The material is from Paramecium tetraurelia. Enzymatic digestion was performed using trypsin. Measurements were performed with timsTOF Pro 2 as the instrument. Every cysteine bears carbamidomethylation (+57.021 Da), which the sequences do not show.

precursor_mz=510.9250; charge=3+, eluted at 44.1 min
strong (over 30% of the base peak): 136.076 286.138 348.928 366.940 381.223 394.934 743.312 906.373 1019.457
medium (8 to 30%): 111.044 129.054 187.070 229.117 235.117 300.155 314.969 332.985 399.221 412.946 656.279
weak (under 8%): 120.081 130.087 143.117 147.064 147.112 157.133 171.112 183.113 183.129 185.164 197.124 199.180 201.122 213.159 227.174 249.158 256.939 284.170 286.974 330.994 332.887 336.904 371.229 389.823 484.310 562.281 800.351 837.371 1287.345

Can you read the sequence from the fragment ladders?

The neutral mass calculated from the precursor m/z 510.9250 and charge 3+ is 1529.753 Da.

y series, C-terminal end first, starting from the mass of water plus a proton (19.018):
y1 147.112: +128.094 = K
y2 284.170: +137.058 = H
y3 381.223: +97.053 = P
y5 656.279: +275.056 = a gap (could be C(+57.02) + D, in either order)
y6 743.312: +87.033 = S
y7 906.373: +163.061 = Y
y8 1019.457: +113.084 = L/I
The last y ion falls 511.30 short of MH+, which corresponds to residues not identified by this step

b series | from N-terminus | start H+ (1.007):
b2 171.112: +170.105 = a gap (could be A + V, or G + L/I, in either order)
b3 300.155: +129.043 = E
b4 399.221: +99.066 = V

Across the two ladders, b 399.221 to the complement of y 1019.457: 113.09 = L/I

Partial sequence: <170.105>EVLLYS<275.056>PHK. Read L as L or I.

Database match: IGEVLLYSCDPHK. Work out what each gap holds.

170.105 = IG (calculated 170.106)
275.056 = C[+57.0215]D (calculated 275.058)
Its calculated mass is 1529.755 Da, and the precursor gives 1529.753.

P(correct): 0.99
Fragment assignments: 906.373 is y(7), 743.312 is y(6), 381.223 is y(3), 1019.457 is y(8), 136.076 is immonium Y, 286.138 is int(GEV), 656.279 is y(5), 399.221 is b(4), 187.070 is int(GE), 229.117 is int(EV), 235.117 is int(PH), 300.155 is b(3), 199.180 is int(LL-CO), 171.112 is b(2), 213.159 is int(VL), 371.229 is a(4), 227.174 is int(LL), 284.170 is y(2), 147.112 is y(1), 185.164 is int(VL-CO), 201.122 is int(EV-CO), 130.087 is y(1)-NH3, 143.117 is a(2)